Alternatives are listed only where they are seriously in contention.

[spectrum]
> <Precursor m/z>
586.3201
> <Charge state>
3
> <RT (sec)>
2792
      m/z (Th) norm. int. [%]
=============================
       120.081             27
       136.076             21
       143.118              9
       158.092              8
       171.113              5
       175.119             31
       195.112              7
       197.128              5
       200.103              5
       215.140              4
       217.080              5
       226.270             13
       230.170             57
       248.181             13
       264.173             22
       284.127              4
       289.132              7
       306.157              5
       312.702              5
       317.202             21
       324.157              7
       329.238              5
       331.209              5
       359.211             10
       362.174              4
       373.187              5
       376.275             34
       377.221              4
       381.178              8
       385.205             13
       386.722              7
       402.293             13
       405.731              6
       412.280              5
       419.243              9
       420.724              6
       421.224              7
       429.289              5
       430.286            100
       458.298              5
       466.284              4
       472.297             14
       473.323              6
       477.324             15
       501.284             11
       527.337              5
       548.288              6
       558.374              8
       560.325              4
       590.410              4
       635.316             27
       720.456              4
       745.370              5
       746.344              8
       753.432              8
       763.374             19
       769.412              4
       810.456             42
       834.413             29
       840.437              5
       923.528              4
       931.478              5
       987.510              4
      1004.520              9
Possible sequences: {"(+229.16)-SIPPEGLAQSELMR": "confident"}
Modifications: a TMT 6/10/11-plex tag on the N-terminus; Elemental formula: C73[13C]4H130N19[15N]O24S; Calculated mass: 1755.9392 Da; Share of listed intensity explained: 60%; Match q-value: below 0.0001; Protein: Phenylalanine--tRNA ligase alpha subunit (FARSA, Q9Y285); Protein positions: 83-96; Observed mass: 1755.938 Da; Stretches of unproven order: P4-E5
Assigned peaks:
  143.118 GL-CO internal
  158.092 y1-NH3
  171.113 GL internal
  175.119 y1
  195.112 PP internal
  200.103 AQ internal
  217.080 SE internal
  230.170 cleaved tag
  289.132 y2-NH3
  306.157 y2
  317.202 b1
  324.157 PPE internal
  373.187 y6-H2O^2
  381.178 PPEG internal
  402.293 a2
  412.280 b2-H2O
  419.243 y3
  430.286 b2
  527.337 b3
  548.288 y4
  635.316 y5
  745.370 y6-H2O
  746.344 y6-NH3
  753.432 b5
  763.374 y6
  810.456 b6
  834.413 y7
  923.528 b7
  1004.520 y9

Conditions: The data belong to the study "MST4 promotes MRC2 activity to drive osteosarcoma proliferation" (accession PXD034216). Taxon: Homo sapiens. Recorded for this sample: strain: SaOS-2; material: osteosarcoma cells; tmt mix: MST4 overexpression and empty vector control, three replicates each. Digested with trypsin. Fragment spectra were generated by HCD and measured on Orbitrap Fusion.